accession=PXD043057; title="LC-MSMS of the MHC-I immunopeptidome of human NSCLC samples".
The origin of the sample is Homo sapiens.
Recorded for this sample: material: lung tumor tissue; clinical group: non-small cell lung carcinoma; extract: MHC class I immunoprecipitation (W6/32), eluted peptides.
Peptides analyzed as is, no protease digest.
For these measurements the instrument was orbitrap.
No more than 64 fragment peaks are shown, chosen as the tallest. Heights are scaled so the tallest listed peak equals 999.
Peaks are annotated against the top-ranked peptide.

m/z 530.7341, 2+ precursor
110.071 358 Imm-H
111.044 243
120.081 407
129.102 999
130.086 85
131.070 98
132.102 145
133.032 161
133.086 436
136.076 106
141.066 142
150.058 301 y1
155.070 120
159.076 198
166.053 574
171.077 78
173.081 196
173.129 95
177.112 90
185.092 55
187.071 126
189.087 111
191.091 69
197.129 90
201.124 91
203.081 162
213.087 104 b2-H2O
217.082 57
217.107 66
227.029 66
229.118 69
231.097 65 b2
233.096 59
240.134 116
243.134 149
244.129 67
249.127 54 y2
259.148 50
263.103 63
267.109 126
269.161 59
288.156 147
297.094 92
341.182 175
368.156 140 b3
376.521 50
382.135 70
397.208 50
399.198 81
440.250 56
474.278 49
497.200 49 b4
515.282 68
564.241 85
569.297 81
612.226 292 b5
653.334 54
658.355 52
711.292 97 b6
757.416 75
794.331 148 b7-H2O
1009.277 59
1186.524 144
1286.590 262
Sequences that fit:
* TEHEDVTVM, probability 0.99
Formula: C43H69N11O18S
Calculated mass: 1059.4543 Da
Intensity explained: 18%
Cleavages seen: 7 of 8
Species: Homo sapiens
Order not shown by the fragments: T1-E2